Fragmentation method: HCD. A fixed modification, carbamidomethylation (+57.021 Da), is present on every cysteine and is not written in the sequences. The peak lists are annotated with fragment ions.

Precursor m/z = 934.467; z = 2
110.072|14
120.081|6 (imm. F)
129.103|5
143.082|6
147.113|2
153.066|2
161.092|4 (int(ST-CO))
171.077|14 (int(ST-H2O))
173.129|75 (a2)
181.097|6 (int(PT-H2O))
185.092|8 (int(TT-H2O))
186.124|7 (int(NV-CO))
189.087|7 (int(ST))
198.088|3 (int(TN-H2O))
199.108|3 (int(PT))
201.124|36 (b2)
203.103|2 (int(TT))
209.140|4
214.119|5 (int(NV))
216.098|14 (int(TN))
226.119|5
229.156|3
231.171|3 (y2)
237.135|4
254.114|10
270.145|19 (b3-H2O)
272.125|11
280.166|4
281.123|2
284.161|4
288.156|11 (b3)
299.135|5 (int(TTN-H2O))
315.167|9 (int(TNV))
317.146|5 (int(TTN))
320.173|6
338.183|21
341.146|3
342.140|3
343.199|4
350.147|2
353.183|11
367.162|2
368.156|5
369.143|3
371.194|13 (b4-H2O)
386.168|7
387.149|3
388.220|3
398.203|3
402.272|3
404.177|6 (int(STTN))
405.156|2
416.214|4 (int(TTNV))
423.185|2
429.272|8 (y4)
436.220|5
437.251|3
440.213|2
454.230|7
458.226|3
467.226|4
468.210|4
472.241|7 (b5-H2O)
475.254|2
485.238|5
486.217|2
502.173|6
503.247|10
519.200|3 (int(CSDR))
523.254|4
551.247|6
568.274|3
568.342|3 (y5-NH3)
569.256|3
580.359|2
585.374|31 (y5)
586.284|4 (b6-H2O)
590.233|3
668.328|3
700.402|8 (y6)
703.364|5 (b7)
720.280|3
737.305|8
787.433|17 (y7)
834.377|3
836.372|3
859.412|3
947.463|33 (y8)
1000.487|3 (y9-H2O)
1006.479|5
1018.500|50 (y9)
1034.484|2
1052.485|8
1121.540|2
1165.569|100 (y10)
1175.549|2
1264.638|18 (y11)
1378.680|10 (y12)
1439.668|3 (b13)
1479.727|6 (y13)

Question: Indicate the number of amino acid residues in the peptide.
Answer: It has 17 residues.

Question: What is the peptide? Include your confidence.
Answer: SLSTTNVFACSDRPTVI
Confidence: 99%

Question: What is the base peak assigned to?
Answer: What appears at m/z 1165.569 is y10, namely the last 10 residues (FACSDRPTVI), charge 1+.

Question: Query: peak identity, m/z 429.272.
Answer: m/z 429.272 is y4: the last 4 residues (PTVI), charge 1+.